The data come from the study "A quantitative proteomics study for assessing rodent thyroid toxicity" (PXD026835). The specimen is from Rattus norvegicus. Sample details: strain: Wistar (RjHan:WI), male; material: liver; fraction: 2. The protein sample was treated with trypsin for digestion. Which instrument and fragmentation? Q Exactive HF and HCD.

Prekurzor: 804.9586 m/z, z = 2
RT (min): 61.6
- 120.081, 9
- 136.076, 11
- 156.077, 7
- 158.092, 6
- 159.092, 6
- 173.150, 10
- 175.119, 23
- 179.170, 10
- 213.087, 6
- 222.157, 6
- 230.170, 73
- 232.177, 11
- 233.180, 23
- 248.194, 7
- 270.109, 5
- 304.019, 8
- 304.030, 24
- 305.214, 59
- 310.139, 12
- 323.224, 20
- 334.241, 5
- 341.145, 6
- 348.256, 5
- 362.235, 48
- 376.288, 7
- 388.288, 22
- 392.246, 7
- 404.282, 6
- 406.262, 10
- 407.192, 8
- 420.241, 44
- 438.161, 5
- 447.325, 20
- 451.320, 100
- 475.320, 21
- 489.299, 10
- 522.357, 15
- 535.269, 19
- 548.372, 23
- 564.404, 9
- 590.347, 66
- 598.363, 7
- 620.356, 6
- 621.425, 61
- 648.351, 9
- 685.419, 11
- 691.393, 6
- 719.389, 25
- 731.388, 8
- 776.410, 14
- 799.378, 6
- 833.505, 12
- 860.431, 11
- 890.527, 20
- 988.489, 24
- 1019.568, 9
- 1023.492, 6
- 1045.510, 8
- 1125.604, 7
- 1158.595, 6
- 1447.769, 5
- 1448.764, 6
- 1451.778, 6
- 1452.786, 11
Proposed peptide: [TMTpro]-GIDEGPDGLK[TMTpro] - 0.99
Mods: a TMTpro tag on the N-terminus and a TMTpro tag on K10 | Theoretical neutral mass: 1607.9016 Da | Matched intensity: 49% | Bonds covered: 8 of 9 | Neutral mass: 1607.903 Da | Order taken from the database: P6-D7
Peak assignments: int. PD (213.087), int. GPD (270.109), whole tag (305.214), a1 (334.241), b1 (362.235), a2 (447.325), y1 (451.320), b2 (475.320), y2 (564.404), b3 (590.347), y3 (621.425), a4 (691.393), b4 (719.389), b5 (776.410), y5 (833.505), y6 (890.527), b7 (988.489), y7 (1019.568), b8 (1045.510), b9 (1158.595)